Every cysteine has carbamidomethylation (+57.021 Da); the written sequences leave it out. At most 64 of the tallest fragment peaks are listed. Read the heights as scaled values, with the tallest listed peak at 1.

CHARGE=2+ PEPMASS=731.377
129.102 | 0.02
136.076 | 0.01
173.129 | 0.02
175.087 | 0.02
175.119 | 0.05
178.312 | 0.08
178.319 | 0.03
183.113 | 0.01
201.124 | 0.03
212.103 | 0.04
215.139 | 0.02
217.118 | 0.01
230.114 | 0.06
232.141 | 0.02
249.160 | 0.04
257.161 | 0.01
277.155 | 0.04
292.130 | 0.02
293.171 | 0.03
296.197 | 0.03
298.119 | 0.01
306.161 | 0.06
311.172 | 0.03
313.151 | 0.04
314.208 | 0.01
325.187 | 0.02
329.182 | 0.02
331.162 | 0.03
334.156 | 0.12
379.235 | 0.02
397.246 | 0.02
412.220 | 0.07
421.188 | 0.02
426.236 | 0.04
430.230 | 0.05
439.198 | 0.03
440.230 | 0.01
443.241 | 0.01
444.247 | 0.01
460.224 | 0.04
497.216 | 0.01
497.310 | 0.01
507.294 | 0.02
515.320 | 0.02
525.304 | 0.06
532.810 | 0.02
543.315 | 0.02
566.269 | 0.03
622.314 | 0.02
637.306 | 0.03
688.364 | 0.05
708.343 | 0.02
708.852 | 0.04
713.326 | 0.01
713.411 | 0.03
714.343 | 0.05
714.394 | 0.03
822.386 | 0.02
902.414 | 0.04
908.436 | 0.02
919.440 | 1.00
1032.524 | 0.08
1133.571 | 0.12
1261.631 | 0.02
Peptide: VTQTLPNAAYNNR (firm)
Formula: C62H100N20O21 | Monoisotopic mass: 1460.7372 Da | Share of listed intensity explained: 68% | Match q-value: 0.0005 | Protein's organism: Homo sapiens | Cleavage: one end was not made by the enzyme | Stretches of unproven order: V1-T2, Y10-N12
Annotation:
  136.076 Y immonium
  173.129 a2
  175.119 y1
  183.113 b2-H2O
  201.124 b2
  212.103 int. PN
  215.139 int. TL
  230.114 int. TQ
  311.172 b3-H2O
  313.151 int. TQT-H2O
  325.187 int. LPN
  329.182 b3
  331.162 int. TQT
  412.220 b4-H2O
  426.236 int. TLPN
  430.230 b4
  444.247 int. TQTL
  460.224 y8 2+
  515.320 a5
  525.304 b5-H2O
  543.315 b5
  566.269 y4
  622.314 y11-H2O 2+
  637.306 y5
  708.343 y6
  822.386 y7
  902.414 y8-NH3
  919.440 y8
  1032.524 y9
  1133.571 y10
  1261.631 y11

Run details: Source species: Homo sapiens. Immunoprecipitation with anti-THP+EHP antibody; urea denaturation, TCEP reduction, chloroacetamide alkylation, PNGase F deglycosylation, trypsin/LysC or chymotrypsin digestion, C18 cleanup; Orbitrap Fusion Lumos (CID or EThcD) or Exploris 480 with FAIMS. Sample details: method: Orbitrap Fusion Lumos, trypsin digest, EThcD. The proteins were cleaved with trypsin. Precursors were fragmented using HCD.